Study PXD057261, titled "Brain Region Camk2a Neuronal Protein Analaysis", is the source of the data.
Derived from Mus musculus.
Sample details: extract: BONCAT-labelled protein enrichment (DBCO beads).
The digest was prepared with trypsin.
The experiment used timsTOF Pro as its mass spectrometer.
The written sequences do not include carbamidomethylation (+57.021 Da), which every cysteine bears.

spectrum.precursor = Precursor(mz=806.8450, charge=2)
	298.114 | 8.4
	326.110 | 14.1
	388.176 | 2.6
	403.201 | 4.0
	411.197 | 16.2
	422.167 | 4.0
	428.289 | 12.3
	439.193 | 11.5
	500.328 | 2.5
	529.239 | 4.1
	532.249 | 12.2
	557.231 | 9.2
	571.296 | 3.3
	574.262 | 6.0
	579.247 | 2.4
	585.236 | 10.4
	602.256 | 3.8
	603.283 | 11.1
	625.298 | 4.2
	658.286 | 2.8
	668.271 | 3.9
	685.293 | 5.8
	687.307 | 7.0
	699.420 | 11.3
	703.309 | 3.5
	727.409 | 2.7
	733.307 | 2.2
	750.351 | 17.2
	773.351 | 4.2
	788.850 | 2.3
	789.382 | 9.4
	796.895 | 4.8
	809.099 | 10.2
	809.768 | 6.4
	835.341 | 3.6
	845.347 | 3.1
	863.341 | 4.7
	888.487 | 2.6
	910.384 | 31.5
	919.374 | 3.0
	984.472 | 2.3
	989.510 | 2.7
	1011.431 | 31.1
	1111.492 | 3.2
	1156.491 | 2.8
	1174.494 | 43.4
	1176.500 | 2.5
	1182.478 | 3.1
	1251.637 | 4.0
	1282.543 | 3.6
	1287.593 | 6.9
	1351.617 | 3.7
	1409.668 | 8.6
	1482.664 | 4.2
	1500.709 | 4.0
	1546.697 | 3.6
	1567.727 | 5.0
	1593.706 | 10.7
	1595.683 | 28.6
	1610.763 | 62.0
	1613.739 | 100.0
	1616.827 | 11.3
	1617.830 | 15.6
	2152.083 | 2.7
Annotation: 403.201 y3 +NNR | 532.249 y4 +E | 603.283 y5 +A | 750.351 y6 +F | 910.384 y7 +C | 1011.431 y8 +T | 1174.494 y9 +Y | 1287.593 y10 +I | 326.110 b4 | 439.193 b5 +I | 602.256 b6 +Y | 703.309 b7 +T | 863.341 b8 +C | 1156.491 y9-H2O | 422.167 b5-NH3 | 585.236 b6-NH3 | 685.293 b7-H2O | 298.114 a4 | 411.197 a5 | 574.262 a6 | 835.341 a8
Peptide matches:
- ND[-18.0106]GGIYTCFAENNR | probable
Modified residues: dehydration on D2; Formula: C67H97N21O24S; Theoretical neutral mass: 1611.6736 Da; Precursor mass error: +1.1 ppm; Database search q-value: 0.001; Protein match: Contactin-1 (Cntn1, P12960); Residues: 477-490; Protein's organism: Mus musculus; Order not shown by the fragments: N1-G4, N12-R14